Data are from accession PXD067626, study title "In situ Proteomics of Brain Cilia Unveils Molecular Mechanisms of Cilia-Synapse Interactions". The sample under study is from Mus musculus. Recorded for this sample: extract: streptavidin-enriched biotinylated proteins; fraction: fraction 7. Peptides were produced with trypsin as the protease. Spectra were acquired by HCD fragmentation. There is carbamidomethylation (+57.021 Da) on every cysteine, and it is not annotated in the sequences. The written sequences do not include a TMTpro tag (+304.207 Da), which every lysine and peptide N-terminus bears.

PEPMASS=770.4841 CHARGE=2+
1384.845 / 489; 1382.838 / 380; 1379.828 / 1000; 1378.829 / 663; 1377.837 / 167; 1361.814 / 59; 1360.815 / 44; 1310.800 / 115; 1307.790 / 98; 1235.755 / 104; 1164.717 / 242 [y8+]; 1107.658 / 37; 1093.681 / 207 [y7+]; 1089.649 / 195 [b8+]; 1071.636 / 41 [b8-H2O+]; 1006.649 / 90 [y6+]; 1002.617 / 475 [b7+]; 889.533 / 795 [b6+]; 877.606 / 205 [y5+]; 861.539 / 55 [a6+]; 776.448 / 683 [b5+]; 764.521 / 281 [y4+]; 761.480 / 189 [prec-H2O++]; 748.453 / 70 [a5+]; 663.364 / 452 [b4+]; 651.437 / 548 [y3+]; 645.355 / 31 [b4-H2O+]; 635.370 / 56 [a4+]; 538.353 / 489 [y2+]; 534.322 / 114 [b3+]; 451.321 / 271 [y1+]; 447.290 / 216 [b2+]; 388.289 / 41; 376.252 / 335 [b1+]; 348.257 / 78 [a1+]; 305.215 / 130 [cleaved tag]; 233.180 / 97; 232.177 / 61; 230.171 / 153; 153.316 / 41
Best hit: AASELILSK 0.99
Formula: C57[13C]14H124N12[15N]4O20
Precursor error: +0.5 ppm
From protein: Calcium-dependent secretion activator 1 (Cadps, Q80TJ1)
Species: Mus musculus
Observed mass: 1538.954 Da
Specificity: one end was not made by the enzyme